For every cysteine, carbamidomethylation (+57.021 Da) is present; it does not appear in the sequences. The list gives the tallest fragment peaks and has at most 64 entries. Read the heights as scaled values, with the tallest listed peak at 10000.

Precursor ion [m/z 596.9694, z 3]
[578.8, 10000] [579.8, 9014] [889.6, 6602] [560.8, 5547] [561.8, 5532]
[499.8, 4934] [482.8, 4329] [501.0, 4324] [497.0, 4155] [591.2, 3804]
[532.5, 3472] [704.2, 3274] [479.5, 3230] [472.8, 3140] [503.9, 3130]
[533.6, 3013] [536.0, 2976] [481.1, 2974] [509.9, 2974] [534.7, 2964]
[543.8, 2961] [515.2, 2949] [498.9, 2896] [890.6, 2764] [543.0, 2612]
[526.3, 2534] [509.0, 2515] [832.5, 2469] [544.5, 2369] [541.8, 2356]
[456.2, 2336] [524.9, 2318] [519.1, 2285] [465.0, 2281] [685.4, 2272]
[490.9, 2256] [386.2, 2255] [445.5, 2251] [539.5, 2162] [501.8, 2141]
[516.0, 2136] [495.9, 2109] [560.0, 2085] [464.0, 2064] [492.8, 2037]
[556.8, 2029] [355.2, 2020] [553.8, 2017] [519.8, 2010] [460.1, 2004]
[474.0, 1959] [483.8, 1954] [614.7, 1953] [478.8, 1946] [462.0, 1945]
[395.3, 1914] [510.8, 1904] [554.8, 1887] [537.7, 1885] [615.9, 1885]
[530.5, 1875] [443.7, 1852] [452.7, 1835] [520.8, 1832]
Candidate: ASSHSSQSQGGGSVTKKR
Reliability: near certain, 99%
Mods: none; Precursor error: -0.6 ppm; Matched intensity: 16%; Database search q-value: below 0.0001; Protein match: Prelamin-A/C (Lmna, P48678); Taxon: Mus musculus; Precursor neutral mass: 1787.886 Da
Peak identities: 445.5 -> y9++ | 479.5 -> b10++ | 532.5 -> y4 | 591.2 -> precursor-H2O+++ | 685.4 -> b7 | 704.2 -> y14++ | 832.5 -> y8 | 889.6 -> y9 | 890.6 -> y9 13C

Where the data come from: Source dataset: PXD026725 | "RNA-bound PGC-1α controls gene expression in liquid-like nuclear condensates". The sample was prepared from Mus musculus. The enzyme used for digestion was trypsin. MS2 resolution: low (0.5 m/z tolerance).